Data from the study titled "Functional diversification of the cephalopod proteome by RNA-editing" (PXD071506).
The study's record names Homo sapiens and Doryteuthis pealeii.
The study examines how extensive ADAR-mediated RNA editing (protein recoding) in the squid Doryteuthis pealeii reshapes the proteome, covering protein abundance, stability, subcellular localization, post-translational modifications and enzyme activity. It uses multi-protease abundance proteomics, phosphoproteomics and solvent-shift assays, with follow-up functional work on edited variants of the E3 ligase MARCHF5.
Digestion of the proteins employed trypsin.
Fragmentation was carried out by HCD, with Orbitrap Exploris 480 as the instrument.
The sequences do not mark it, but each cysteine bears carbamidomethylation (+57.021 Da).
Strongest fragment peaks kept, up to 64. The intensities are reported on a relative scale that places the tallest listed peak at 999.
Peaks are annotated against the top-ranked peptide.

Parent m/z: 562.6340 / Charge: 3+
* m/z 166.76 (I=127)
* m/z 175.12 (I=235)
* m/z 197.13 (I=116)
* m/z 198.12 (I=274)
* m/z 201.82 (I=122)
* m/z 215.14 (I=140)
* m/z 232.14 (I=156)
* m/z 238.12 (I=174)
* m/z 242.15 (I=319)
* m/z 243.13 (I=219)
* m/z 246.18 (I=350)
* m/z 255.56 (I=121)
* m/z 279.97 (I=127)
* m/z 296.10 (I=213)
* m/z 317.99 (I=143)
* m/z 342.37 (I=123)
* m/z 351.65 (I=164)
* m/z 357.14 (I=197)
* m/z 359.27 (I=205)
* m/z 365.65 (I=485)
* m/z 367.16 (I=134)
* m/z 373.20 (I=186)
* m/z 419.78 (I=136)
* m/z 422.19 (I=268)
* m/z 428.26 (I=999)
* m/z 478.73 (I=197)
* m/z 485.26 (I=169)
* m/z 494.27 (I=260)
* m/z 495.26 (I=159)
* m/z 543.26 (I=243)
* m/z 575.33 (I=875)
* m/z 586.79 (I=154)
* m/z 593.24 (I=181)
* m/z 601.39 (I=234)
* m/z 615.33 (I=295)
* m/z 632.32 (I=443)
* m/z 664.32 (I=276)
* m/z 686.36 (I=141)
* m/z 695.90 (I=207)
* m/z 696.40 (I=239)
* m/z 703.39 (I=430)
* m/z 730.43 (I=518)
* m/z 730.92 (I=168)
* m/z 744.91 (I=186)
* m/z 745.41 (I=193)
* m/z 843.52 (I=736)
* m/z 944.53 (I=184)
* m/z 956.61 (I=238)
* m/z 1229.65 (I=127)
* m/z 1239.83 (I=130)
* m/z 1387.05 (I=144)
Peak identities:
198.12,b(2)-H3PO4
215.14,internal LE-CO
243.13,internal LE
246.18,y(2)
296.10,b(2)
357.14,b(6)-NH3++
359.27,y(3)
365.65,b(6)++
373.20,b(7)-H3PO4++
422.19,b(7)++
478.73,b(8)++
485.26,internal LEIE
494.27,b(9)-H3PO4++
495.26,b(5)-H3PO4
543.26,b(9)++
593.24,b(5)
601.39,y(5)
615.33,b(11)-H3PO4++
632.32,b(6)-H3PO4
664.32,b(11)++
695.90,y(12)++
696.40,y(12)++ M+1
745.41,b(7)-H3PO4
843.52,y(7)
956.61,y(8)
1229.65,b(11)-H3PO4
Likeliest peptide: KS(ph)PAEHLLEIELVK
Probability: 0.99
Modifications: phosphorylation on S2
Formula: C73H125N18O25P
Calculated monoisotopic mass: 1684.8801 Da
Precursor error: +0.0 ppm
Intensity explained: 52%
Neutral mass: 1684.880 Da
Specificity: one end was not made by the enzyme
Order not shown by the fragments: K1-S2, P3-E5, I10-E11, V13-K14